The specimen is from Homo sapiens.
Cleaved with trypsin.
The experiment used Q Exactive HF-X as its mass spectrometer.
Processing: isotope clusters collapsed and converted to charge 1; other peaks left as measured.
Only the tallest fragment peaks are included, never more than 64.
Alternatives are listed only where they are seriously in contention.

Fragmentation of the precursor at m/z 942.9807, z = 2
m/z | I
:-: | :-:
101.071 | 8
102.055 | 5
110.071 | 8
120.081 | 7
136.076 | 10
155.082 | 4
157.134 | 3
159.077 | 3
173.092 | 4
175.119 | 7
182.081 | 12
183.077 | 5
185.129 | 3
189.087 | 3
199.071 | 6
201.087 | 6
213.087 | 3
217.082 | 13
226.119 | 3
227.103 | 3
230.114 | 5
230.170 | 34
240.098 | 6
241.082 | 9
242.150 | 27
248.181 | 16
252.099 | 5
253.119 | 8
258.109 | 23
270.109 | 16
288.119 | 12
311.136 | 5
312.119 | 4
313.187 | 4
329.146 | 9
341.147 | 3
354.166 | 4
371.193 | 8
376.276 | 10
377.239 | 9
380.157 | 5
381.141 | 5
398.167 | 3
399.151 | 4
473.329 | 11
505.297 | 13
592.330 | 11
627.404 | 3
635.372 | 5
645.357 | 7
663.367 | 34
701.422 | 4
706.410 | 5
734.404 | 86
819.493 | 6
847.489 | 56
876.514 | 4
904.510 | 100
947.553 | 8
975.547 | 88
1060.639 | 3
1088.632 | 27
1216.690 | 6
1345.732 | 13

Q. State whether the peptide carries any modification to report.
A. Modified: yes (a TMT 6/10/11-plex tag on the N-terminus).

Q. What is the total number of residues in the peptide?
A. It contains 16 residues.

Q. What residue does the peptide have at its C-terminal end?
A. Tyrosine, Y.

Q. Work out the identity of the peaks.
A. 182.081 = y1 | 253.119 = y2 | 377.239 = b1 | 505.297 = b2 | 592.330 = b3 | 663.367 = b4 | 734.404 = b5 | 847.489 = b6 | 904.510 = b7 | 975.547 = b8 | 1088.632 = b9 | 1216.690 = b10 | 1345.732 = b11 | 645.357 = b4-H2O | 635.372 = a4 | 706.410 = a5 | 819.493 = a6 | 876.514 = a7 | 947.553 = a8 | 1060.639 = a9 | 157.134 = int. AI-CO | 159.077 = int. SA | 173.092 = int. EA-CO | 183.077 = int. EA-H2O | 185.129 = int. AI | 189.087 = int. SE-CO | 199.071 = int. SE-H2O | 201.087 = int. EA | 217.082 = int. SE | 230.114 = int. SAA | 240.098 = int. QE-H2O | 242.150 = int. LQ | 258.109 = int. QE | 270.109 = int. EAS-H2O | 288.119 = int. EAS | 311.136 = int. QEA-H2O | 313.187 = int. ALQ | 329.146 = int. QEA | 371.193 = int. LQE | 101.071 = Imm-Q | 102.055 = Imm-E | 120.081 = Imm-F | 136.076 = Imm-Y | 230.170 = intact tag

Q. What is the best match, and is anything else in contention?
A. [TMT6plex]-FQSAAIGALQEASEAY, 99%

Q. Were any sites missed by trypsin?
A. None were missed.

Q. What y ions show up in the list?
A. y1 and y2.

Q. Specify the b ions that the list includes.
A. b1, b2, b3, b4, b5, b6, b7, b8, b9, b10 and b11.

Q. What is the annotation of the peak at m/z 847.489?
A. m/z 847.489 is b6: the first 6 residues (FQSAAI), charge 1+.